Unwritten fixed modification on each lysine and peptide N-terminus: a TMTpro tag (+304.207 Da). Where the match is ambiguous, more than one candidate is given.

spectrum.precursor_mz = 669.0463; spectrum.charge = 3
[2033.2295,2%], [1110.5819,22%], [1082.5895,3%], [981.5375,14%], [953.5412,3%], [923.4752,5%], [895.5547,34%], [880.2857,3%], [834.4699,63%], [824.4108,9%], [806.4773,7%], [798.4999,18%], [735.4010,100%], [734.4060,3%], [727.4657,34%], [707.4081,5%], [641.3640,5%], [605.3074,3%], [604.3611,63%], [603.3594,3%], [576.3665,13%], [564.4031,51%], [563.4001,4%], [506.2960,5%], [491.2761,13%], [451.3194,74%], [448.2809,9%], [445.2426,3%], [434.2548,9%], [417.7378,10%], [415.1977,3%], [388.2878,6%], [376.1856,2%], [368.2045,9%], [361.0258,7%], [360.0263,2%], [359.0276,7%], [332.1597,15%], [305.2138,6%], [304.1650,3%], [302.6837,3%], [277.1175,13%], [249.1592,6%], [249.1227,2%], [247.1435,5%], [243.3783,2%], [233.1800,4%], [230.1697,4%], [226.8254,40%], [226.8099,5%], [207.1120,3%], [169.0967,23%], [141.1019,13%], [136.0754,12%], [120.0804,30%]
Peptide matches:
  EGIMVFEPAYLK, 99%
Monoisotopic mass: 2004.1251 Da
Precursor mass error: -4.0 ppm
Matched intensity: 81%
Bond coverage: 11 of 11
From protein: Pseudoazurin (Bd2567, Q6MK46)
Residues: 7-18
Precursor neutral mass: 2004.117 Da
Explained peaks:
b4 735.4010
y1 451.3194
b3 604.3611
b5 834.4699
y2 564.4031
y5 895.5547
y3 727.4657
imm F 120.0804
int PA 169.0967
b7 1110.5819
y4 798.4999
int PAY 332.1597
b6 981.5375
int FE 277.1175
int PA-28 141.1019
b2 491.2761
a3 576.3665
imm Y 136.0754
b1 434.2548
y5^2+ 448.2809
a5 806.4773
tag ion 305.2138
a4 707.4081
int VF 247.1435
int PAYL 445.2426
a6 953.5412
a7 1082.5895
int FE-28 249.1227
int VFE 376.1856

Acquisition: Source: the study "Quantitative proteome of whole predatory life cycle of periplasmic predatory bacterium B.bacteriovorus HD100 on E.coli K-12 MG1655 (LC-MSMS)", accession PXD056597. Sample species: Bdellovibrio bacteriovorus HD100. Conditions of this sample: strain: HD100 and K-12 MG1655; material: cell pellet; genotype: wild type; medium: Ca/HEPES buffer. Proteins were cut into peptides with trypsin. The instrument used was Orbitrap Fusion Lumos.